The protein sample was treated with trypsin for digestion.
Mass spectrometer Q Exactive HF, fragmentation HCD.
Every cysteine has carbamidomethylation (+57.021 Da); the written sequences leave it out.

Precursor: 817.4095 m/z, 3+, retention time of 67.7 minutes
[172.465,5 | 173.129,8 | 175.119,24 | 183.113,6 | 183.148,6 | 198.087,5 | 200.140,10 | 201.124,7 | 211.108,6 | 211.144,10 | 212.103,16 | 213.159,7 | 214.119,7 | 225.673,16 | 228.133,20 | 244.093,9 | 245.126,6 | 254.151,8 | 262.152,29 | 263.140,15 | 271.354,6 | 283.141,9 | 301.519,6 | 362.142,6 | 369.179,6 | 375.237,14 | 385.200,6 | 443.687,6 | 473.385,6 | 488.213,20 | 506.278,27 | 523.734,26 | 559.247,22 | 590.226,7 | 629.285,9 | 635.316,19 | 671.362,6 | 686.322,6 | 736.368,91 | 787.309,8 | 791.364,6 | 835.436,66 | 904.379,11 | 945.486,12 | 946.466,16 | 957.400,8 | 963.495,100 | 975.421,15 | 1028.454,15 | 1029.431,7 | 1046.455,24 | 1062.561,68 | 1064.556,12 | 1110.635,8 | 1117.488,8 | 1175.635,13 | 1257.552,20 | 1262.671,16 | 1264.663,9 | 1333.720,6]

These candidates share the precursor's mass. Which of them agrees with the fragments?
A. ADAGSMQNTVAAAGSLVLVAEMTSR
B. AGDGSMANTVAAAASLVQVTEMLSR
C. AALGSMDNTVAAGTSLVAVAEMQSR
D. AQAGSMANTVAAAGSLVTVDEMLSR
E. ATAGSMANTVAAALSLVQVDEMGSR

Result: B, AGDGSMANTVAAAASLVQVTEMLSR.

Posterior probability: 0.99
Matched peaks: internal-TV-CO = 173.129 | y(1) = 175.119 | internal-TV-H2O = 183.113 | internal-VQ-CO = 200.140 | internal-TV = 201.124 | internal-LV = 213.159 | internal-AAA = 214.119 | internal-VQ = 228.133 | b(3) = 244.093 | y(2)-NH3 = 245.126 | y(2) = 262.152 | y(3) = 375.237 | y(4) = 506.278 | b(7) = 590.226 | y(5) = 635.316 | y(6) = 736.368 | b(9)-H2O = 787.309 | y(7) = 835.436 | b(10) = 904.379 | y(8)-H2O = 945.486 | y(8)-NH3 = 946.466 | b(11)-H2O = 957.400 | y(8) = 963.495 | b(11) = 975.421 | b(12)-H2O = 1028.454 | b(12)-NH3 = 1029.431 | b(12) = 1046.455 | y(9) = 1062.561 | b(13) = 1117.488 | y(10) = 1175.635 | b(15)-H2O = 1257.552 | y(11) = 1262.671 | y(12) = 1333.720